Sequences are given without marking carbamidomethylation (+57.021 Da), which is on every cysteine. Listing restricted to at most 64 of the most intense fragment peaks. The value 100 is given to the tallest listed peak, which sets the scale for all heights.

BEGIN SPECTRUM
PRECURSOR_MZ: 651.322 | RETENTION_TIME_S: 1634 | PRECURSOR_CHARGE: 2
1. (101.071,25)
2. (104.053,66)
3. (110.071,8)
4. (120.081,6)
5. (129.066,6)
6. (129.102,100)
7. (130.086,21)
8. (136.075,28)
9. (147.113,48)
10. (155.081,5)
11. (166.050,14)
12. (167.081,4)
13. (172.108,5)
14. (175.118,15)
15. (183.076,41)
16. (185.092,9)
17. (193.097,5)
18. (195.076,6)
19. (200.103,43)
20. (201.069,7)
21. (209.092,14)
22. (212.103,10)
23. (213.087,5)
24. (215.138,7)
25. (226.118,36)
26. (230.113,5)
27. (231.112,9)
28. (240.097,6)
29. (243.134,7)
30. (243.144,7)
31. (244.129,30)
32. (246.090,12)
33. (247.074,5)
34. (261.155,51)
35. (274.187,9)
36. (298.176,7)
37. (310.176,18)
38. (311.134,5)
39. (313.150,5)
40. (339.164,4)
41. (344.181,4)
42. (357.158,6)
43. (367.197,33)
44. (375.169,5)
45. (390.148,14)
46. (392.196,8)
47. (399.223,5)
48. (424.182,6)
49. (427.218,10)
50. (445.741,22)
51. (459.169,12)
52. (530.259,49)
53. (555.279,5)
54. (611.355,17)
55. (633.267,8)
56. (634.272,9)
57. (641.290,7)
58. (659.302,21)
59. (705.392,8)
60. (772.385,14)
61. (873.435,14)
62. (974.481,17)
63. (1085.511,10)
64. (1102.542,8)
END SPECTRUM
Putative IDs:
1) AQQTTLEYGYK, probability 99%
PTMs: none | Molecular formula: C58H88N14O20 | Calculated monoisotopic mass: 1300.6299 Da | Bond coverage: 9 of 10 | Source protein: Titin (TTN, Q8WZ42) | Protein positions: 728-738 | Taxon: Homo sapiens | Neutral mass: 1300.629 Da | Residues the ladder does not order: A1-Q2
Peak labels:
m/z 101.071: Q immonium
m/z 129.102: y1-H2O
m/z 130.086: y1-NH3
m/z 136.075: Y immonium
m/z 147.113: y1
m/z 172.108: a2
m/z 183.076: b2-NH3
m/z 200.103: b2
m/z 310.176: y2
m/z 311.134: b3-NH3
m/z 344.181: int. TLE
m/z 367.197: y3
m/z 530.259: b5
m/z 641.290: y5-H2O
m/z 659.302: y5
m/z 772.385: b7
m/z 873.435: y7
m/z 974.481: y8
m/z 1085.511: y9-NH3
m/z 1102.542: y9

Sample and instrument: Sample species: Homo sapiens. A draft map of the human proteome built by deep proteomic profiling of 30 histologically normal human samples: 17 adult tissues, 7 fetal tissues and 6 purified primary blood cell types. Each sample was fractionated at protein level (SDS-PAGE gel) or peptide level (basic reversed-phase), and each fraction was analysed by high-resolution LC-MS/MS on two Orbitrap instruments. Experimental condition: clinical group: histologically normal; time: adult; material: esophagus; extract: SDS-PAGE gel protein fractionation; method: gel fractionation, LTQ Orbitrap Velos; fraction: 03. Fragmentation | HCD.